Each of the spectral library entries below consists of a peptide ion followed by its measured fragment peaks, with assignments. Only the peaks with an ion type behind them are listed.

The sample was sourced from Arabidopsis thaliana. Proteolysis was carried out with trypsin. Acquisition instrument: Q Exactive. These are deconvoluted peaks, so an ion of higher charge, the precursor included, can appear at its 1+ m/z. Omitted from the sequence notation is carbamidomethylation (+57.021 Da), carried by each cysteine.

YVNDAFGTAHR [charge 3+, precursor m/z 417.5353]
• 88.040;943 Imm-D
• 110.072;898 Imm-H
• 120.081;4741 Imm-F
• 136.076;9999 Imm-Y
• 175.119;2553 y1
• 230.077;1346 ND internal
• 235.144;3698 a2
• 301.114;1019 NDA internal
• 312.177;460 y2
• 383.214;746 y3
• 484.262;680 y4
• 541.282;3896 y5
• 688.351;2563 y6
• 759.391;428 y7
• 874.417;481 y8
Match confidence: very strong